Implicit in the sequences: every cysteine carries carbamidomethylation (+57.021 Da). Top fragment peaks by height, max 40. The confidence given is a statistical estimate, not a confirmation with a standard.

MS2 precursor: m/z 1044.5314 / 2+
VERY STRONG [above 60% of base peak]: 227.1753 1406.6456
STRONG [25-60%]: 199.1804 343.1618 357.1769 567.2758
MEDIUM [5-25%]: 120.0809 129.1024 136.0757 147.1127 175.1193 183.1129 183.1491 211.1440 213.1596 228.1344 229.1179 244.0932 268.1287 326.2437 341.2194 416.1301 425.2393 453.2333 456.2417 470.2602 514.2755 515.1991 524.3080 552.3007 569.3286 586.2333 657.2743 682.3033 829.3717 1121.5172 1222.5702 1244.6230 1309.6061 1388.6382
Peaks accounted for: none
Assignment: unassigned
Precursor neutral mass: 2087.048 Da

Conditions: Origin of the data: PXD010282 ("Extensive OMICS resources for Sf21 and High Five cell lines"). Species listed for the study: Spodoptera frugiperda and Trichoplusia ni. Recorded for this sample: strain: Sf21; material: cells; extract: tryptic peptides, high pH reversed-phase prefractionated; method: MaxQuant Andromeda peak list, HCD FTMS. The proteins were cleaved with trypsin. The software merged each recognised isotope cluster into one peak at charge 1.